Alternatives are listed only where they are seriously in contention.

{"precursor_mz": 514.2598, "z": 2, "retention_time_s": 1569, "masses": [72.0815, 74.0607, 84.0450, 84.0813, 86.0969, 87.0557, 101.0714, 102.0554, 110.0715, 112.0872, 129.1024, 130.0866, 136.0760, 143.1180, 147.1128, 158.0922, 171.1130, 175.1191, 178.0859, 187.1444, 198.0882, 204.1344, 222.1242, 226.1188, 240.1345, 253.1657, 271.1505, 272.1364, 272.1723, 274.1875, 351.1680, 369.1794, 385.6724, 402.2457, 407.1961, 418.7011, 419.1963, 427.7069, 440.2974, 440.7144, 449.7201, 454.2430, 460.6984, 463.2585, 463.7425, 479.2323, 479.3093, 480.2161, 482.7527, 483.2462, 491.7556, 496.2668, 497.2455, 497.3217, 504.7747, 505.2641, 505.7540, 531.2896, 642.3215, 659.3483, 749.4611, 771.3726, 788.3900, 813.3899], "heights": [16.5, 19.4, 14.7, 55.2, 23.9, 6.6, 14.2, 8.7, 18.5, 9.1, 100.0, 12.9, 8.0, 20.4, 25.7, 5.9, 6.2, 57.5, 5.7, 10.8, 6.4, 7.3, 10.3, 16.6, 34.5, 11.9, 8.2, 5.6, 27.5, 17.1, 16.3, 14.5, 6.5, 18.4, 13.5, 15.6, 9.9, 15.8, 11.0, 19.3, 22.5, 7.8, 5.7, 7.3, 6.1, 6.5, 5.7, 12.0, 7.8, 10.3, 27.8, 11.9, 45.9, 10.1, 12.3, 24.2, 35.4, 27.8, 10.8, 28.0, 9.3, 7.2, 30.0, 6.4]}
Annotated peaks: 175.1191 [y1], 274.1875 [y2], 402.2457 [y3], 531.2896 [y4], 659.3483 [y5], 788.3900 [y6], 240.1345 [b2], 369.1794 [b3], 158.0922 [y1-NH3], 642.3215 [y5-NH3], 222.1242 [b2-H2O], 351.1680 [b3-H2O], 84.0450 [a1], 505.7540 [precursor-NH3^2+], 72.0815 [imm. V], 84.0813 [imm. K-NH3], 101.0714 [imm. Q], 102.0554 [imm. E], 112.0872 [imm. R-NH3]
Best candidate: (-17.03)-QKEQEQVR (confident)
PTMs: cyclisation to pyroglutamate on the N-terminus
Elemental formula: C42H70N14O16
Calculated monoisotopic mass: 1026.5094 Da
Mass error: -4.3 ppm
Intensity explained: 38%
Cleavages seen: 6 of 7

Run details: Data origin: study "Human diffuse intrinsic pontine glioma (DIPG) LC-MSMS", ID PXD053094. The analysed material came from Homo sapiens. Conditions of this sample: material: anti-Flag immunoprecipitate from whole-cell lysate; extract: Flag affinity pull-down, SDS-PAGE gel bands. Protease for the digest: trypsin. Mass spectrometer Q Exactive HF, fragmentation HCD.